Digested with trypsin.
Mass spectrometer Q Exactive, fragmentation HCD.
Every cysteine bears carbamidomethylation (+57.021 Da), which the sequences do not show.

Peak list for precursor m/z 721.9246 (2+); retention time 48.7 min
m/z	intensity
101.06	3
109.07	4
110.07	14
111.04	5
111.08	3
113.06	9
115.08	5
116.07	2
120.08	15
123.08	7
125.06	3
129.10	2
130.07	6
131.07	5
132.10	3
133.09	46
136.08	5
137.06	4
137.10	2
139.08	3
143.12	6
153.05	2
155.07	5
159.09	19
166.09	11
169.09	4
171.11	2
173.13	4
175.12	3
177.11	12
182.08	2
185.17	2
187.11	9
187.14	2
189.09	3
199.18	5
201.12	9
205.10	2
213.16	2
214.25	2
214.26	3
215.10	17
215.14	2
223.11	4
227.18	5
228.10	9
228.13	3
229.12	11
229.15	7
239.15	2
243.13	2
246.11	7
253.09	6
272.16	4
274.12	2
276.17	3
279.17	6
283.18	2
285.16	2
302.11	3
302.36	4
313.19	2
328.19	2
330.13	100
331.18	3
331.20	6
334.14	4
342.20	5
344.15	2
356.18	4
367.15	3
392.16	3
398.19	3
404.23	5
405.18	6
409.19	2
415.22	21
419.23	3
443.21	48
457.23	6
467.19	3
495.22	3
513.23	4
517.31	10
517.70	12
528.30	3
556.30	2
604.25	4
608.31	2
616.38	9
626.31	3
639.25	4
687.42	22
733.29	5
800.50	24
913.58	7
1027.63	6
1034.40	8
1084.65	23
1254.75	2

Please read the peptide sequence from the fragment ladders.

Precursor at m/z 721.9246 and 2+, hence neutral mass 1441.835 Da.

The y ladder begins at 19.018 (water plus a proton) and is read from the C-terminus:
y1 175.12: +156.10 = R
y2 276.17: +101.05 = T
y3 404.23: +128.06 = Q
y4 517.31: +113.08 = L/I
y5 616.38: +99.07 = V
y6 687.42: +71.04 = A
y7 800.50: +113.08 = L/I
y8 913.58: +113.08 = L/I
y9 1027.63: +114.05 = N
y10 1084.65: +57.02 = G
y12 1254.75: +170.10 = a gap, perhaps A + V, or G + L/I
What remains between the final y ion and the whole peptide (MH+)? 188.09 = a gap, perhaps S + T

Beginning at a proton (1.007), read the b ions from the N-terminus:
b2 189.09: +188.08 = a gap, perhaps S + T
b3 246.11: +57.02 = G

Given the precursor mass, the b ion at 246.11 and the y ion at 1084.65 break bonds that are 113.09 apart: L/I

The steps fix {188.08}GLGNLLAVLQTR, where a mass stands for residues that they leave open. Read L as L or I.

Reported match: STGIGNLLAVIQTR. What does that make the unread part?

- ST: calculated 188.080, observed 188.08
Total: 1441.825 Da calculated, 1441.835 Da from the precursor.

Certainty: 99%
Interpreted peaks: y1 (175.12), b2 (189.09), b3-H2O (228.10), b3 (246.11), y2 (276.17), y3 (404.23), b6-NH3 (513.23), y4 (517.31), y5 (616.38), b7-NH3 (626.31), y6 (687.42), y7 (800.50), y8 (913.58), y9 (1027.63), y10 (1084.65), y12 (1254.75)